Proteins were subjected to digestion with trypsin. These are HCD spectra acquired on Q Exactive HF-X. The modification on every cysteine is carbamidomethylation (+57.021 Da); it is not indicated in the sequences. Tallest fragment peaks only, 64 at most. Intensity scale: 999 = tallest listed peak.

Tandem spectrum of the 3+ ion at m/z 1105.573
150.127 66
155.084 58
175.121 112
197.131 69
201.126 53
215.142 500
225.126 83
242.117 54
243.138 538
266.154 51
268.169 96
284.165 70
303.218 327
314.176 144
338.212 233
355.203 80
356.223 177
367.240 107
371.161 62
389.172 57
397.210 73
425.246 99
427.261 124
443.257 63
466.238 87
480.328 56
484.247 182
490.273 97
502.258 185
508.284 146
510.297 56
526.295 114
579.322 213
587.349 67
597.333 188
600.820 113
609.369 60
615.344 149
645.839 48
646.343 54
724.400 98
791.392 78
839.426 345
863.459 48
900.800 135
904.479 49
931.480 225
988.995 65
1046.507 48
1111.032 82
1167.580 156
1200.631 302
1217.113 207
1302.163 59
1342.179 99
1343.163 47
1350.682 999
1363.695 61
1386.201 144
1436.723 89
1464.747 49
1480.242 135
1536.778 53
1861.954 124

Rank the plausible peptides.
EILSTAPGIVLEDDPATQTYPQALNCVDKR
Conf.: 0.99

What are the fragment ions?
155.084: internal PG, 175.121: y1, 201.126: internal LS, 215.142: a2, 225.126: b2-H2O, 243.138: b2, 268.169: internal PGI, 303.218: y2, 338.212: b3-H2O, 356.223: b3, 367.240: internal PGIV, 425.246: b4-H2O, 443.257: b4, 480.328: internal PGIVL, 526.295: b5-H2O, 587.349: a6, 597.333: b6-H2O, 600.820: y10 2+, 609.369: internal PGIVLE, 615.344: b6, 791.392: y6, 904.479: y7, 931.480: y16 2+, 988.995: y17 2+, 1046.507: y18 2+, 1111.032: y19 2+, 1167.580: y20 2+, 1200.631: y10, 1217.113: y21 2+, 1302.163: y23 2+, 1342.179: y24-NH3 2+, 1350.682: y24 2+, 1363.695: y11, 1386.201: y25 2+, 1436.723: y26 2+, 1464.747: y12, 1480.242: y27 2+, 1536.778: y28 2+, 1861.954: y16

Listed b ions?
b2, b3, b4 and b6.

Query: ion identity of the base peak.
The m/z 1350.682 peak is y24 2+, meaning the last 24 residues (PGIVLEDDPATQTYPQALNCVDKR), charge 2+.